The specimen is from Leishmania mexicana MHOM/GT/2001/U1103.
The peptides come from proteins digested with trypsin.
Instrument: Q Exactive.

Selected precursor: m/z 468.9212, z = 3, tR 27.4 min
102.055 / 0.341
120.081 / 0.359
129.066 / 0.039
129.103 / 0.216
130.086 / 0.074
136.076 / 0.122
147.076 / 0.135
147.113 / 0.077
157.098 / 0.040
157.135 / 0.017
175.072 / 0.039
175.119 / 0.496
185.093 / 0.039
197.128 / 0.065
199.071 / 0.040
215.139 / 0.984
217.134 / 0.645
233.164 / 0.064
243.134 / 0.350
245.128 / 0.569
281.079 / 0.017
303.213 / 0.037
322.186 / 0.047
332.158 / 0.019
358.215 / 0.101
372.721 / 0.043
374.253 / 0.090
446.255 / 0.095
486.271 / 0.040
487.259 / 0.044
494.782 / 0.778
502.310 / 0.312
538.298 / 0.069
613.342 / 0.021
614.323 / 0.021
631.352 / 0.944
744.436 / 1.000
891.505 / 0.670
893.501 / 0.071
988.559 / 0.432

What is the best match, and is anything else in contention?
LESSPFIEQAKR (high)

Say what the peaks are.
102.055 is imm. E, 120.081 is imm. F, 147.076 is internal-SS-CO, 157.098 is internal-SP-CO, 175.072 is internal-SS, 175.119 is y1, 185.093 is internal-SP, 215.139 is a2, 217.134 is internal-PF-CO, 243.134 is b2, 245.128 is internal-PF, 303.213 is y2, 332.158 is internal-SPF, 358.215 is internal-PFI, 372.721 is y6++, 374.253 is y3, 446.255 is y7++, 486.271 is y8-NH3++, 494.782 is y8++, 502.310 is y4, 538.298 is y9++, 613.342 is y5-H2O, 614.323 is y5-NH3, 631.352 is y5, 744.436 is y6, 891.505 is y7, 988.559 is y8

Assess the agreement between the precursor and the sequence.
The calculated m/z comes out at 468.9209, for an error of +0.6 ppm.

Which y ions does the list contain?
y1, y2, y3, y4, y5, y6, y7, y8 and y9.